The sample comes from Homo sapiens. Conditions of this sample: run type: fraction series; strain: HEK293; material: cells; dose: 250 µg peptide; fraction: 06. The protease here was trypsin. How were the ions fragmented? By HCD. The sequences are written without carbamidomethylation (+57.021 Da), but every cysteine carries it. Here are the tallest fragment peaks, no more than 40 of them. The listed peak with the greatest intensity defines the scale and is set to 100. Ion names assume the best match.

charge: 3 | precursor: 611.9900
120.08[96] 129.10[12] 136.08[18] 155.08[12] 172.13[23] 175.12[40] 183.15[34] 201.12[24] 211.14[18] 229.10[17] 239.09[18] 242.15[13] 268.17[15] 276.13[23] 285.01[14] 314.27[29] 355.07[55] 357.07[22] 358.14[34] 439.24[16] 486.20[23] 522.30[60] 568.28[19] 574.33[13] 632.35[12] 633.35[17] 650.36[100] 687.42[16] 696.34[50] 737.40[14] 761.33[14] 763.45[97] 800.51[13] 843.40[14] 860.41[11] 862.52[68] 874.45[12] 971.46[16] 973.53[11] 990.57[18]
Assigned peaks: imm. F (120.08) | y1 (175.12) | a2 (183.15) | b2 (211.14) | internal PM (229.10) | internal IQ (242.15) | internal QF (276.13) | internal PME (358.14) | b4 (439.24) | internal PMEQ (486.20) | y4 (522.30) | b5 (568.28) | y5-H2O (632.35) | y10++ (633.35) | y5 (650.36) | b6 (696.34) | internal PMEQFQ (761.33) | y6 (763.45) | b7 (843.40) | y7 (862.52) | b8 (971.46) | y8 (990.57)
Peptide: PLPMEQFQVIQSFLR isolated at M+1
P(correct): 90%
Protein: Paladin (PALD1, Q9ULE6) | Precursor neutral mass: 1832.948 Da (M+1 peak) | Residues whose order the peaks leave open: P1-L2, P3-M4, S12-L14